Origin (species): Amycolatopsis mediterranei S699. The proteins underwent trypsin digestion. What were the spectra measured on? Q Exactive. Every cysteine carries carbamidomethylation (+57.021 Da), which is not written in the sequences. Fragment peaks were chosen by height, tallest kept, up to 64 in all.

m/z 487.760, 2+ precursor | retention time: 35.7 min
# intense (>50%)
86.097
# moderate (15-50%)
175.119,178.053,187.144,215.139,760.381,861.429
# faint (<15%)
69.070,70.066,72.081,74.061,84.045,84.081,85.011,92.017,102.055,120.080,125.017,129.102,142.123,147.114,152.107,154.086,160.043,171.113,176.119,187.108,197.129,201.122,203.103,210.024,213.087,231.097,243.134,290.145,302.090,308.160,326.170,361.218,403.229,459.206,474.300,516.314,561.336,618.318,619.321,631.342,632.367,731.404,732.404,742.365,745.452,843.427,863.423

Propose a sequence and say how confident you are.
- ITEDLLDR (prob. 99%)

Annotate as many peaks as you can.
[(74.061, "imm(T)"), (84.045, "imm(E-H2O)"), (86.097, "imm(L/I)"), (102.055, "imm(E)"), (175.119, "y1"), (187.144, "a2"), (197.129, "b2-H2O"), (215.139, "b2"), (290.145, "y2"), (326.170, "b3-H2O"), (403.229, "y3"), (459.206, "b4"), (516.314, "y4"), (631.342, "y5"), (742.365, "y6-H2O"), (760.381, "y6"), (843.427, "y7-H2O"), (861.429, "y7")]
Looks chimeric with: ETLASLSVR (2+, m/z 488.28): b2 231.097, y3 361.218, y4 474.300, y5 561.336, y6 632.367, y7 745.452